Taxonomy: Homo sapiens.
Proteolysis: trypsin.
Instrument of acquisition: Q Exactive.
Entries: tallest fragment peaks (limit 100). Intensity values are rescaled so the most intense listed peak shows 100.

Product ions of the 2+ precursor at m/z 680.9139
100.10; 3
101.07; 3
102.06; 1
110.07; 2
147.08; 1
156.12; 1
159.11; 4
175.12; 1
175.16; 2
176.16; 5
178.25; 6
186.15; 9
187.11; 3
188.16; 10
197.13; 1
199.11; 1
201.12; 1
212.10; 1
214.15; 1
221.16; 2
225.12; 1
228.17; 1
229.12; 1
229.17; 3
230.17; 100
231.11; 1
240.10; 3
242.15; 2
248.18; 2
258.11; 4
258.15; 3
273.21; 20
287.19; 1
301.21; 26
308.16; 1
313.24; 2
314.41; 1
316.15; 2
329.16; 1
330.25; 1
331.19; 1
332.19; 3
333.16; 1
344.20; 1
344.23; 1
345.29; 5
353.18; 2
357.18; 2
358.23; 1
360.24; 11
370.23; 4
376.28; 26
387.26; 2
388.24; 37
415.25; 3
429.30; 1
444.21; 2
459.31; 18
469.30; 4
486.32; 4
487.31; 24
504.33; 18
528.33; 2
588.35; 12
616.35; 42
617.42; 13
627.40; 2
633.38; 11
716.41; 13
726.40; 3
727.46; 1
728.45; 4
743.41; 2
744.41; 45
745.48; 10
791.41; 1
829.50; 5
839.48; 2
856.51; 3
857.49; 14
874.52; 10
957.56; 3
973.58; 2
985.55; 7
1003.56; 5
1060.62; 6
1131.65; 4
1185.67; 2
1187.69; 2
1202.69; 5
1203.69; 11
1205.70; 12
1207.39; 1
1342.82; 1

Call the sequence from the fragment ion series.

Precursor record: m/z 680.9139 | charge 2+ | neutral mass 1359.813 Da.

y ladder (C-terminus first), start = water + proton (19.018):
y1 376.28: +357.26 = K(+229.16)
y2 504.33: +128.05 = Q
y3 617.42: +113.09 = L/I
y4 745.48: +128.06 = Q
y5 874.52: +129.04 = E
y6 973.58: +99.06 = V
y7 1060.62: +87.04 = S
Last y ion to whole peptide (MH+): 300.20 = A with the terminal +229.16

b fragments, read from the N-terminus, starting with one proton (1.007):
b1 301.21: +300.20 = A with the terminal +229.16
b2 388.24: +87.03 = S
b3 487.31: +99.07 = V
b4 616.35: +129.04 = E
b5 744.41: +128.06 = Q
b6 857.49: +113.08 = L/I
b7 985.55: +128.06 = Q
From the final b ion to the whole peptide (MH+ minus water): 357.26 = K(+229.16)

The spectrum is assigned to [+229.1629]-ASVEQLQK[+229.1629], calculated mass 1359.813 Da. The ladders do not distinguish L from I.

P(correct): 99%
Ion assignments:
ion	m/z
y1	376.28
y2	504.33
y3	617.42
y4	745.48
y5	874.52
y6	973.58
y7	1060.62
b1	301.21
b2	388.24
b3	487.31
b4	616.35
b5	744.41
b6	857.49
b7	985.55
y2-H2O	486.32
y4-H2O	727.46
y4-NH3	728.45
y5-H2O	856.51
b2-H2O	370.23
b3-H2O	469.30
b5-H2O	726.40
b6-H2O	839.48
a1	273.21
a2	360.24
a3	459.31
a4	588.35
a5	716.41
a6	829.50
a7	957.56
SV-CO internal	159.11
SV internal	187.11
VE-CO internal	201.12
QL-CO internal	214.15
VE internal	229.12
EQ-H2O internal	240.10
QL internal	242.15
EQ internal	258.11
VEQ internal	357.18
SVEQ internal	444.21
imm Q	101.07
imm E	102.06
tag ion	230.17